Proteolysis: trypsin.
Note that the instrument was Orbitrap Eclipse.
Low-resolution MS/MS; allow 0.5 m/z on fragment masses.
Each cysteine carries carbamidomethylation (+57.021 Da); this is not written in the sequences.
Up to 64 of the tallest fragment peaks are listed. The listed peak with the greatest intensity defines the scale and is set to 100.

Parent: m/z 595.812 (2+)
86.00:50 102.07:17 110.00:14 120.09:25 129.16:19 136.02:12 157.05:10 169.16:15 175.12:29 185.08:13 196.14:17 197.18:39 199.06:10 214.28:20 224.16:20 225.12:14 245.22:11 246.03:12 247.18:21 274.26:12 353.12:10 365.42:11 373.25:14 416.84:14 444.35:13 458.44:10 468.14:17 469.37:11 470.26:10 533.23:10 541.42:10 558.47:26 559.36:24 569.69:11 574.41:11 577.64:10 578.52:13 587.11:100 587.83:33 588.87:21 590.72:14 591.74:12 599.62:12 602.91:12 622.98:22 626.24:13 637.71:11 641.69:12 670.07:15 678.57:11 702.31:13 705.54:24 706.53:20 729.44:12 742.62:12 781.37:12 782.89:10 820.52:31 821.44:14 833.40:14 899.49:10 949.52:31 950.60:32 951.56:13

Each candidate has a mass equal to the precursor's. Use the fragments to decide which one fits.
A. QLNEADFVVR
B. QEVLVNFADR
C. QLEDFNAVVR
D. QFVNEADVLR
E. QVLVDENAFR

Option C: QLEDFNAVVR. The counts of b and y ions that match are 5 for A, 3 for B, 9 for C, 3 for D and 1 for E.

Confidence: high, 99%
Fragment ions: [(175.12, "y1"), (274.26, "y2"), (373.25, "y3"), (444.35, "y4"), (558.47, "y5"), (705.54, "y6"), (820.52, "y7"), (949.52, "y8"), (541.42, "y5-NH3"), (224.16, "b2-H2O"), (468.14, "b4-H2O"), (729.44, "b6-H2O"), (899.49, "b8-H2O"), (214.28, "a2"), (353.12, "b3-H2O or y6(2+)"), (587.11, "p-H2O(2+)"), (86.00, "immonium L/I"), (120.09, "immonium F"), (821.44, "y7 13C")]